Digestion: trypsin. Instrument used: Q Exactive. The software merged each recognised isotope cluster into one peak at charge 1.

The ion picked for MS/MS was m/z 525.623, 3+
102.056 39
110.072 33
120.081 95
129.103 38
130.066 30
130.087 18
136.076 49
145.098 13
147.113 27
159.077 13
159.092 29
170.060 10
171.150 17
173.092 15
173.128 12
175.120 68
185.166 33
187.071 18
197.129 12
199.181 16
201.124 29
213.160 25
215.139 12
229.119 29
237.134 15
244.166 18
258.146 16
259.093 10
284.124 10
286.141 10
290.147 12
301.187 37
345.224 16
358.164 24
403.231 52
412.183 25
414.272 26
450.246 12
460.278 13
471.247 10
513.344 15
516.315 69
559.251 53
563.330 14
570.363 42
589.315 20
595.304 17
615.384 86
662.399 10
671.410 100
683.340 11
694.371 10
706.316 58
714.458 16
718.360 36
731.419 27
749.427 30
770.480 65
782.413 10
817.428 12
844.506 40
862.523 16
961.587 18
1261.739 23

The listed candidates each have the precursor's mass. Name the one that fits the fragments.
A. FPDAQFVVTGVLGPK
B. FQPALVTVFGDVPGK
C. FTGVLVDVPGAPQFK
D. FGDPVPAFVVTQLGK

(A)
How many b and y ions match? 10 for A, 3 for B, 1 for C and 1 for D.

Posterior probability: 99%
Identified fragments:
| m/z | ion |
|---|---|
| 671.41 | y7 |
| 120.08 | Imm-F |
| 770.48 | y8 |
| 706.32 | b6 |
| 559.25 | b5 |
| 570.36 | y6 |
| 129.10 | y1-H2O |
| 301.19 | y3 |
| 147.11 | y1 |
| 414.27 | y4 |
| 412.18 | int(PDAQ) |
| 130.09 | y1-NH3 |
| 244.17 | y2 |
| 258.15 | int(VTG) |
| 513.34 | y5 |
| 284.12 | int(PDA) |